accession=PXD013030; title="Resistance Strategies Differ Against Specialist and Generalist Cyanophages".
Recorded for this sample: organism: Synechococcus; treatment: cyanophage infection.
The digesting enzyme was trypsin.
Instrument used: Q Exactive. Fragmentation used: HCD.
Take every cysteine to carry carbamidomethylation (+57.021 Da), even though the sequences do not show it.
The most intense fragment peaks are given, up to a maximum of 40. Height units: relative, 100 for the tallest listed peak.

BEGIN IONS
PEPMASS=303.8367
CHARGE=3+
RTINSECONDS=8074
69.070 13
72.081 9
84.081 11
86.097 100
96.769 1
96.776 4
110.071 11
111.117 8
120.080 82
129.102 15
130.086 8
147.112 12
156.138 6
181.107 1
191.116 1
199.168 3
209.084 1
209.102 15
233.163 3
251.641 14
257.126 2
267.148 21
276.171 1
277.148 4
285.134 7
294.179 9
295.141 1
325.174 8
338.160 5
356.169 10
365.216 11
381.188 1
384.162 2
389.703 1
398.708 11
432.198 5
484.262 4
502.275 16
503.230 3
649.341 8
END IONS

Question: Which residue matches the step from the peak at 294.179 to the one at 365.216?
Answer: The interval measures 71.037 and matches alanine (A), residue mass 71.037.

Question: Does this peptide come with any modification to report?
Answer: Nope.

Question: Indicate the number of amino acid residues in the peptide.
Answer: It has 7 residues.

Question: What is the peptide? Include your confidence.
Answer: IFFHAFK
Estimated confidence: 99%
Also possible: none close

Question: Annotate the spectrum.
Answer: {"y1 +K": 147.112, "y2 +F": 294.179, "y3 +A": 365.216, "y4 +H": 502.275, "y4²⁺": 251.641, "y5 +F": 649.341, "y5²⁺": 325.174, "y6²⁺ +F": 398.708, "y1-H2O": 129.102, "y1-NH3": 130.086, "y2-H2O": 276.171, "y4-H2O": 484.262, "a2": 233.163, "int(HA-CO)": 181.107, "int(HA)": 209.102, "int(FF-CO)": 267.148, "int(FH)": 285.134, "int(FF)": 295.141, "int(FHA)": 356.169, "int(FFH)": 432.198, "imm(K-NH3)": 84.081, "imm(L/I)": 86.097, "imm(H)": 110.071, "imm(F)": 120.080}

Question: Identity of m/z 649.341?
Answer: The ion at m/z 649.341 is y5, corresponding to the last 5 residues (FHAFK), charge 1+.

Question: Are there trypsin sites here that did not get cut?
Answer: The peptide contains none.

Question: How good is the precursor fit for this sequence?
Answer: That is an error of -2.8 ppm, since the calculated m/z is 303.8376.